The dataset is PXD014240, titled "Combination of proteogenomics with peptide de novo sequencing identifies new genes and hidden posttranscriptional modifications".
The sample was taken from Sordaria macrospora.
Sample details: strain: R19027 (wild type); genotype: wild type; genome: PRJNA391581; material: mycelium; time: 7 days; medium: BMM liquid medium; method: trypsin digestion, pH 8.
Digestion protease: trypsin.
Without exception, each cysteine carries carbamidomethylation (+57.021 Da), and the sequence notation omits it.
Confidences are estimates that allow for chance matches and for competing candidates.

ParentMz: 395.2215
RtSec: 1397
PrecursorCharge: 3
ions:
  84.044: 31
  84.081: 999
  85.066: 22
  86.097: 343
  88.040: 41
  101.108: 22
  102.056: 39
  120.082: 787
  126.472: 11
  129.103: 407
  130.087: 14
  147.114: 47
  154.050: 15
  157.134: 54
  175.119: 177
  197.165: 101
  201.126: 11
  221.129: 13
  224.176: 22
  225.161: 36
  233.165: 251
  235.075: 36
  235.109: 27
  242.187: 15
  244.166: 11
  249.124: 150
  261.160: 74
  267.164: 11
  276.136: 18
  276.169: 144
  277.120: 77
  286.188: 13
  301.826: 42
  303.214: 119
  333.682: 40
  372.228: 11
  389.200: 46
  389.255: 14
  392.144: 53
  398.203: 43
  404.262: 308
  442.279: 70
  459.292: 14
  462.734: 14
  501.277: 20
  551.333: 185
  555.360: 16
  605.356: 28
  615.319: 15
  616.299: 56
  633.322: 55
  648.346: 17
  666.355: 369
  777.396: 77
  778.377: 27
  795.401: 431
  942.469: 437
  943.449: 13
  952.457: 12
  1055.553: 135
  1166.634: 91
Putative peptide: KLFEDFTKR
Conf.: 99%
Formula: C55H86N14O15
Theoretical neutral mass: 1182.6397 Da
Mass error: +2.5 ppm
Intensity explained: 84%
Backbone bonds with an ion: 8 of 8
Marked peaks: immonium E-H2O 84.044; immonium K-NH3 84.081; immonium L/I 86.097; immonium D 88.040; a1 101.108; immonium E 102.056; immonium F 120.082; y1 175.119; FT-CO internal 221.129; b2-H2O 224.176; b2-NH3 225.161; LF-CO internal 233.165; b2 242.187; FT internal 249.124; LF internal 261.160; y4-H2O²⁺ 267.164; y4²⁺ 276.169; FE internal 277.120; y2-NH3 286.188; y2 303.214; y5²⁺ 333.682; b3-NH3 372.228; y6-H2O²⁺ 389.200; b3 389.255; FED internal 392.144; y6²⁺ 398.203; y3 404.262; y7-H2O²⁺ 462.734; b4-NH3 501.277; y4 551.333; b5-H2O 615.319; b5-NH3 616.299; b5 633.322; y5-H2O 648.346; y5 666.355; y6-H2O 777.396; y6-NH3 778.377; y6 795.401; y7 942.469; y8 1055.553